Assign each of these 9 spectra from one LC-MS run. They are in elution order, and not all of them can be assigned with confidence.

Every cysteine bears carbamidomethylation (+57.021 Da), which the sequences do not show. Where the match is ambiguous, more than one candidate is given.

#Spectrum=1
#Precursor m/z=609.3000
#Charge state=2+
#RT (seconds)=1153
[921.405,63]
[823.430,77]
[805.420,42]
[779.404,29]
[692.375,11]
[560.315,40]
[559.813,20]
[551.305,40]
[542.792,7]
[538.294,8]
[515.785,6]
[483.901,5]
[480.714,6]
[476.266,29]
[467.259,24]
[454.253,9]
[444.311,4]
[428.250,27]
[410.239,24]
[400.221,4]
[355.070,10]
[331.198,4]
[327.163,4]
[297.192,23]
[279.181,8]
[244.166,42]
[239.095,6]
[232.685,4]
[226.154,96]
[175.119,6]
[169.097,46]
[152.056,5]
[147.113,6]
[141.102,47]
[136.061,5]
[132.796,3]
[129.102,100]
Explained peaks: 129.102 is y1-H2O, 226.154 is y2-H2O, 823.430 is y8-H3PO4, 921.405 is y8, 141.102 is a2, 169.097 is b2, 244.166 is y2, 560.315 is p-H3PO4++, 476.266 is y9-H3PO4++, 428.250 is y4, 410.239 is y4-H2O, 297.192 is b3, 692.375 is b7-H3PO4, 279.181 is b3-H2O, 147.113 is y1, 331.198 is y3
Leading candidate: APKPQTS[Phospho]PSPK 0.80; alternatively APKPQT[Phospho]SPSPK 0.15

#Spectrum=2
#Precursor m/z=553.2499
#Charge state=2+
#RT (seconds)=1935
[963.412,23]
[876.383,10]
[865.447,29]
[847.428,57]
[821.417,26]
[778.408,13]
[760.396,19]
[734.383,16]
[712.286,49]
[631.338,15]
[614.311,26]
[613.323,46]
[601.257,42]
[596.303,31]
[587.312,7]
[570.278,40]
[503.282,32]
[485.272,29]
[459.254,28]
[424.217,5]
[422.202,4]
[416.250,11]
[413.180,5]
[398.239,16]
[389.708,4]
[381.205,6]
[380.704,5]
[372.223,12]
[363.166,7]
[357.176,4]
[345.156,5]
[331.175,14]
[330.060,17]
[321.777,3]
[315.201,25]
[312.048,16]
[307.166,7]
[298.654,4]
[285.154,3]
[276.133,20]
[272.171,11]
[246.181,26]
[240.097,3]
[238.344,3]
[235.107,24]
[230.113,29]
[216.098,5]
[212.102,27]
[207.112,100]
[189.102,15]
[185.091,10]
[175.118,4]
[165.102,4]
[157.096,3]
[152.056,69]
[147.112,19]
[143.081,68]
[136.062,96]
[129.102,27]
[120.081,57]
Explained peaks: 143.081 is b2, 120.081 is immonium F, 712.286 is y6-NH3, 601.257 is y5, 503.282 is y5-H3PO4, 230.113 is b3, 212.102 is b3-H2O, 129.102 is y1-H2O, 246.181 is y2, 315.201 is y3-H3PO4, 963.412 is y8, 147.112 is y1, 631.338 is y6-H3PO4, 778.408 is y7-H3PO4, 416.250 is y4-H3PO4, 876.383 is y7, 363.166 is internal SFQ, 413.180 is y3, 345.156 is internal SFQ-H2O, 389.708 is y7-H3PO4++
Leading candidate: AASFQSTS[Phospho]VK 0.99
Calculated monoisotopic mass: 1104.4853 Da
Intensity explained: 37%
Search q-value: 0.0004

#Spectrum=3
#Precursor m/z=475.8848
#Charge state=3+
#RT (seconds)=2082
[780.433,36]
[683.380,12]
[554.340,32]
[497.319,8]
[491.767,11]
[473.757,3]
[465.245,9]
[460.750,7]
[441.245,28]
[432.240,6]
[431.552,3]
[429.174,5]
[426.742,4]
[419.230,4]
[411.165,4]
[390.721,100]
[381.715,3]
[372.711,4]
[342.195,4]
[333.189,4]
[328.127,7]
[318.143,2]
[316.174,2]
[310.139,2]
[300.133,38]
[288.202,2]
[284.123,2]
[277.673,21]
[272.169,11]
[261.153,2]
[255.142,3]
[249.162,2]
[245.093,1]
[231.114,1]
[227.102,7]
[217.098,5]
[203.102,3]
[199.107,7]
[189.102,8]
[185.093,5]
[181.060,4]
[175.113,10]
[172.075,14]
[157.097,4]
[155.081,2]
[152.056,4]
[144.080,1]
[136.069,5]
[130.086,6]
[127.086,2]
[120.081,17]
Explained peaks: 390.721 is y7++, 780.433 is y7, 554.340 is y5, 441.245 is y8++, 277.673 is y5++, 120.081 is immonium F, 683.380 is y6, 491.767 is y9++, 272.169 is y2, 497.319 is y4, 227.102 is internal PE, 199.107 is internal TP, 432.240 is y8-H2O++, 185.093 is internal TT-H2O, 342.195 is y6++, 333.189 is y6-H2O++, 203.102 is internal TT, 381.715 is y7-H2O++, 255.142 is y2-NH3, 249.162 is y4++, 284.123 is internal PEG, 155.081 is internal GP, 127.086 is internal GP-CO
Leading candidate: ES[Phospho]FTTPEGPKPR 0.98
Calculated monoisotopic mass: 1424.6337 Da
Intensity explained: 67%
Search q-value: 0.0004

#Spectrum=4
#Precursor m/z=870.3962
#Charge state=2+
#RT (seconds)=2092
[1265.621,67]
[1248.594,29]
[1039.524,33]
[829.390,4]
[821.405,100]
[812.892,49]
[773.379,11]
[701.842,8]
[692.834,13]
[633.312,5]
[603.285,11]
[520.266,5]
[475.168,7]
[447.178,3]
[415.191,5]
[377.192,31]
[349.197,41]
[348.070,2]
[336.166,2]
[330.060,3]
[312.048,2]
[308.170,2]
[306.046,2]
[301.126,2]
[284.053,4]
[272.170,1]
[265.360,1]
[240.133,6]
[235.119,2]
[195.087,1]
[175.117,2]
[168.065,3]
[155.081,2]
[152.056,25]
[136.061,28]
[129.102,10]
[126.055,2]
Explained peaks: 821.405 is p-H3PO4++, 1265.621 is y12, 1039.524 is y10, 377.192 is b4-H3PO4, 1248.594 is y12-NH3, 692.834 is y13-H2O++, 603.285 is b6-H3PO4, 701.842 is y13++, 475.168 is b4, 240.133 is b3-H3PO4, 520.266 is y10++, 633.312 is y12++, 415.191 is y4, 829.390 is y8, 235.119 is internal HP, 308.170 is internal LGH, 195.087 is internal GH
Leading candidate: S[Phospho]LGHPEPLSNGRPQGN 0.90
Calculated monoisotopic mass: 1738.7788 Da
Intensity explained: 63%
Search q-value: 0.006

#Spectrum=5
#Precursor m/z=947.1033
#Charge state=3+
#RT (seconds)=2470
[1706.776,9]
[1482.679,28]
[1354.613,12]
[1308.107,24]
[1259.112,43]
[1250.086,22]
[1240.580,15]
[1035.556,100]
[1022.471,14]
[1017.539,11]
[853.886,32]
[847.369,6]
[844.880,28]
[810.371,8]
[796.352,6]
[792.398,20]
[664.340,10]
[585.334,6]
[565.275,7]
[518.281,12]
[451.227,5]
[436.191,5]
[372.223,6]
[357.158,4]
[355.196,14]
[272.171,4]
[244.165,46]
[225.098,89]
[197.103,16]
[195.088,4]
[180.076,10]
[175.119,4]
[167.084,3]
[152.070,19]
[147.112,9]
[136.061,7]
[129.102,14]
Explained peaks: 1035.556 is y9, 225.098 is b2, 244.165 is y2, 1259.112 is y22-H3PO4++, 853.886 is b15-H3PO4++, 1308.107 is y22++, 197.103 is a2, 129.102 is y1-H2O, 355.196 is y3-NH3, 518.281 is y9++, 1354.613 is b12-H3PO4, 664.340 is internal PPQQNV, 147.112 is y1, 1706.776 is b15-H3PO4, 810.371 is b14-H3PO4++, 565.275 is internal PPQQN, 585.334 is y5, 372.223 is y3, 451.227 is internal PPQQ, 357.158 is internal PQM
Leading candidate: HSPQMSQFQS[Phospho]LTHQSPPQQNVQPK 0.40; alternatively HSPQMSQFQSLTHQS[Phospho]PPQQNVQPK 0.20; alternatively HSPQMSQFQSLT[Phospho]HQSPPQQNVQPK 0.15; alternatively HSPQMS[Phospho]QFQSLTHQSPPQQNVQPK 0.15

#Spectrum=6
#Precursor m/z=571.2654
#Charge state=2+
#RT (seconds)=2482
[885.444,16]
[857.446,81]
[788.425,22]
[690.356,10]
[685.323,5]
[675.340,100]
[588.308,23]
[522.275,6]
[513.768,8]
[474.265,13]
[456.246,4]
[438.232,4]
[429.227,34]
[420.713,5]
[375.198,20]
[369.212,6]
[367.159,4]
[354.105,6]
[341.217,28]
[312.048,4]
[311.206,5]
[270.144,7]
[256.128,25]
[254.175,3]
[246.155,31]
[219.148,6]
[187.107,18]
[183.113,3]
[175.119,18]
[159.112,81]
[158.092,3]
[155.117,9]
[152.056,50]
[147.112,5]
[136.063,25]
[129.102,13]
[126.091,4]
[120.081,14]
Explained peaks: 675.340 is y6, 159.112 is a2, 857.446 is y8-H3PO4, 429.227 is y8-H3PO4++, 246.155 is y2, 256.128 is b3-H3PO4, 588.308 is y5, 788.425 is y7, 375.198 is y3, 187.107 is b2, 175.119 is y1, 474.265 is y4, 522.275 is p-H3PO4++, 369.212 is b4-H3PO4, 354.105 is b3, 456.246 is b5-H3PO4, 158.092 is y1-NH3
Leading candidate: SVS[Phospho]LSNVEAR 0.99
Calculated monoisotopic mass: 1140.5176 Da
Intensity explained: 68%
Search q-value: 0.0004

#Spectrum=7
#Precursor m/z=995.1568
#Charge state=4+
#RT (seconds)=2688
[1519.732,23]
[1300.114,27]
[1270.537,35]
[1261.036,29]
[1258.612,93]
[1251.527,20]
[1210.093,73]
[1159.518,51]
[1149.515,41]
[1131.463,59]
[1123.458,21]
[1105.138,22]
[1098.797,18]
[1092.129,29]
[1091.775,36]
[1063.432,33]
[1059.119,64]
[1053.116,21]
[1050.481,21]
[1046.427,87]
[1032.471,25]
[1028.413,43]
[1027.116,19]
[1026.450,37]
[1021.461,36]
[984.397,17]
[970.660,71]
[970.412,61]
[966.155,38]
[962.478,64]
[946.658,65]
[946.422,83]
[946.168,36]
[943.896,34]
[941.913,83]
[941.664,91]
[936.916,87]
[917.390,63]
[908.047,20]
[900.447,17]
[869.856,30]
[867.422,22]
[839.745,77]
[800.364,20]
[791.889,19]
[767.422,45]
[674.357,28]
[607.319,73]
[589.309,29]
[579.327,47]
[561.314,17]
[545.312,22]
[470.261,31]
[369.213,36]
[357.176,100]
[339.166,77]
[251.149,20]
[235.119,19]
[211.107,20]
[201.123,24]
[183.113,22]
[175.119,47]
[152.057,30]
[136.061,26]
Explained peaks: 357.176 is b3, 1046.427 is y7, 339.166 is b3-H2O, 607.319 is b5, 970.660 is p-H3PO4++++, 917.390 is y6, 1159.518 is y8, 175.119 is y1, 579.327 is a5, 1028.413 is y7-H2O, 1149.515 is b10, 1021.461 is b9, 1270.537 is y9-H2O, 470.261 is b4, 869.856 is y13-H3PO4++, 589.309 is b5-H2O, 674.357 is y5, 201.123 is a2, 1519.732 is b14, 545.312 is y4, 211.107 is b2-H2O
Leading candidate: EVQIHPDSDQISGLHGNS[Phospho]FHS[Phospho]EDEIEY[Phospho]ENQKR 0.45; alternatively EVQIHPDSDQIS[Phospho]GLHGNSFHS[Phospho]EDEIEY[Phospho]ENQKR 0.35

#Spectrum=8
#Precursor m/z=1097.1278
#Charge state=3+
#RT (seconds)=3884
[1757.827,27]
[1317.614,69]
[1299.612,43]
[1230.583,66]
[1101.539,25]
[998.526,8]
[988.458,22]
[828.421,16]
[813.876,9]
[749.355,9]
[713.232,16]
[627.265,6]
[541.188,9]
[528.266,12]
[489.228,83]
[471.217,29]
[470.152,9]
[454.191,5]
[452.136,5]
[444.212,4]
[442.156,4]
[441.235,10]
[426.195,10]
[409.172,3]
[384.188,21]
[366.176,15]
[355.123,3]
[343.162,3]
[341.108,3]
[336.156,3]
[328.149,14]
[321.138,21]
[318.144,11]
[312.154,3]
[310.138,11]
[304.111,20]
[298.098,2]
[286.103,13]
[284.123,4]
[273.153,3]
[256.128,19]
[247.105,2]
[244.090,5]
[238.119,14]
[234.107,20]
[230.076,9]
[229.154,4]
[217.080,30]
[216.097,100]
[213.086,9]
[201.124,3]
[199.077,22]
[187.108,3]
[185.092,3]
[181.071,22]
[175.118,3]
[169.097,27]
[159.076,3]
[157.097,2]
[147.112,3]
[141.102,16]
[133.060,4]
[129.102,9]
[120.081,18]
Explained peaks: 216.097 is y2-H2O, 489.228 is y5, 1317.614 is b11, 1230.583 is b10, 1299.612 is b11-H2O, 217.080 is y2-NH3, 471.217 is y5-H2O, 169.097 is internal PA, 1101.539 is b9, 988.458 is b8, 384.188 is internal PASQ, 321.138 is y3, 304.111 is y3-NH3, 234.107 is y2, 256.128 is internal PAS, 120.081 is immonium F, 828.421 is b7, 141.102 is internal PA-CO, 238.119 is internal PAS-H2O, 318.144 is b3-H2O, 813.876 is b14-H3PO4++, 749.355 is b13-H3PO4++, 213.086 is internal DP, 244.090 is internal AGD, 284.123 is internal DPA, 336.156 is b3, 185.092 is internal SP, 159.076 is internal AS, 201.124 is internal LS, 157.097 is internal SP-CO, 298.098 is internal HC
Leading candidate: TSFLELHCLESPT[Phospho]ELSQSSDSEAGDPASQS 0.35; alternatively TSFLELHCLESPTELSQSSDS[Phospho]EAGDPASQS 0.15; alternatively TSFLELHCLESPTELSQSS[Phospho]DSEAGDPASQS 0.15; alternatively TSFLELHCLESPTELSQS[Phospho]SDSEAGDPASQS 0.10

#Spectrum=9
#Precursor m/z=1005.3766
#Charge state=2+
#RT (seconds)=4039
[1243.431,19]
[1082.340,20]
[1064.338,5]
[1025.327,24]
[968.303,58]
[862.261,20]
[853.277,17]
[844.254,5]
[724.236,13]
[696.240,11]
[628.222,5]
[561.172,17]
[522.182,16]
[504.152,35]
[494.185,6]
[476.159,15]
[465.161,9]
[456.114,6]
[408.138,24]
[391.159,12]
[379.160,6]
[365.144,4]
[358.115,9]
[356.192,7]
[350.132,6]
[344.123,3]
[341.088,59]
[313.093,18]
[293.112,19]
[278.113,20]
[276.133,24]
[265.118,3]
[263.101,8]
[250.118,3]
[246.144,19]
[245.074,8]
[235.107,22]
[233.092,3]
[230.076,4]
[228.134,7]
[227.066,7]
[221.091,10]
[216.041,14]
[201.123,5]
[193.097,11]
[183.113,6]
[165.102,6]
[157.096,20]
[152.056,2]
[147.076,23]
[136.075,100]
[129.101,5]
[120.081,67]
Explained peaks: 136.075 is immonium Y, 120.081 is immonium F, 504.152 is internal PY[Phospho]Y, 408.138 is internal YED, 1025.327 is b8, 147.076 is y2, 278.113 is b3, 862.261 is b7, 1082.340 is b9, 246.144 is y3, 853.277 is internal PY[Phospho]YGYE, 561.172 is internal PY[Phospho]YG, 522.182 is b5, 216.041 is immonium Y(ph), 724.236 is internal PY[Phospho]YGY, 391.159 is internal DFQ, 465.161 is internal GYED, 356.192 is y4-H2O, 228.134 is y3-H2O, 456.114 is internal DPY[Phospho], 494.185 is a5, 350.132 is internal GYE, 1064.338 is b9-H2O, 844.254 is b7-H2O, 250.118 is a3
Leading candidate: GGYEDPY[Phospho]YGYEDFQVGA 0.90
Calculated monoisotopic mass: 2008.7404 Da
Intensity explained: 57%
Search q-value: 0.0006

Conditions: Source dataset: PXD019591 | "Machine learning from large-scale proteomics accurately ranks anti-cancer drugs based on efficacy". The origin of the sample is Homo sapiens. Recorded for this sample: material: cancer cell line. Protein digestion was performed with trypsin. Mass spectrometer used: Q Exactive Plus.